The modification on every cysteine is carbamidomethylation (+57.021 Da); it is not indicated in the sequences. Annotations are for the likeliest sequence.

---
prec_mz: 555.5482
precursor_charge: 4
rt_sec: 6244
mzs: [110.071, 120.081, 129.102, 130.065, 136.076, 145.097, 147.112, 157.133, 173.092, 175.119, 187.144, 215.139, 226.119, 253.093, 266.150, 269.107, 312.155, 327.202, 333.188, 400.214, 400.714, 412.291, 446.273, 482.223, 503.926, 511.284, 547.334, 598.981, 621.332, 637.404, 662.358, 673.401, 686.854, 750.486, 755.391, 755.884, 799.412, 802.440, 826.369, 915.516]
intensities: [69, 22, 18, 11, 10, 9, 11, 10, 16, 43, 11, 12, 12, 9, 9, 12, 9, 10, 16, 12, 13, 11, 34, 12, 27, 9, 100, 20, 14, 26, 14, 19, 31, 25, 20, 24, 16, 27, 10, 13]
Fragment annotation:
- 547.334: y4
- 110.071: immonium H
- 175.119: y1
- 686.854: y11(2+)
- 503.926: y12(3+)
- 120.081: immonium F
- 598.981: y15(3+)
- 755.391: y12(2+)
- 173.092: internal-TA
- 662.358: y5
- 621.332: y10(2+)
- 400.714: y6(2+) iso1
- 400.214: y6(2+)
- 269.107: internal-HM
- 215.139: internal-LT
- 187.144: internal-LT-28
- 253.093: internal-HD
- 145.097: internal-TA-28
- 312.155: b3
Putative peptide: [Gln->pyro-Glu]-QSLLTAIHMVLTEHDPFKR (99%)
Calculated mass: 2218.1569 Da; Precursor error: +3.1 ppm; Share of listed intensity explained: 58%; Bonds covered: 9 of 18; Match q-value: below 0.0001; From protein: RUN domain-containing protein 1 (RUNDC1, Q96C34); Location: 514-532
Probably mixed in: KGLLPQILENLLSAR (3+, m/z 555.68): y3 333.188, b4 412.291, y4 446.273, b6 637.404, y6 673.401, b7 750.486, y7 802.440

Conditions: Sample: Homo sapiens. Conditions of this sample: strain: VCaP; material: prostate cancer cell line. The protease used was trypsin. Instrument and fragmentation method: Q Exactive Plus, HCD.